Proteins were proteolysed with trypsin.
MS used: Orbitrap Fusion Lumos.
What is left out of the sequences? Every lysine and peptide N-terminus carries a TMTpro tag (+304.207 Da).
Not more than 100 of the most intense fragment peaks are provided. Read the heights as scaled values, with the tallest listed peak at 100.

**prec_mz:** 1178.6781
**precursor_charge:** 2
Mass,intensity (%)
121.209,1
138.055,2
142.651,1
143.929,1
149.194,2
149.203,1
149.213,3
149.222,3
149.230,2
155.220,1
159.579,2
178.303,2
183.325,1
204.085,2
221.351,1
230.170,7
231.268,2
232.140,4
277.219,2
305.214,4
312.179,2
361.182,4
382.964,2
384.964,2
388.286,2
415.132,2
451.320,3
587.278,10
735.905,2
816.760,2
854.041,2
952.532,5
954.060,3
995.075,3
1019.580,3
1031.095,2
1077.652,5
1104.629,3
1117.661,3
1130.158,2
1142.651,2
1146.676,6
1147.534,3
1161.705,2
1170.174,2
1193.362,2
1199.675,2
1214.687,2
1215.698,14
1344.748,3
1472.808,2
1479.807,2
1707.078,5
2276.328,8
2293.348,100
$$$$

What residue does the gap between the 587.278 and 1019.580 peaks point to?
The distance between the peaks is 432.302, which fits the residue mass of lysine (K) with a TMTpro tag, 432.302.

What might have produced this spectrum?
- M[+15.9949]KQEPVKPEEGR: 99%

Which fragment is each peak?
y2 = 232.140, y3 = 361.182, y5 = 587.278, y6 = 1019.580, y8 = 1215.698, y9 = 1344.748, y10 = 1472.808, b4-CH4SO = 1077.652, precursor-CH4SO++ = 1146.676, precursor-NH3++ = 1170.174, tag ion = 305.214

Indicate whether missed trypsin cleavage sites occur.
1, namely after K2.

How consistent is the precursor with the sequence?
theoretical_mz=1178.6774; error=+0.6 ppm.

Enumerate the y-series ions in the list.
y2, y3, y5, y6, y8, y9 and y10.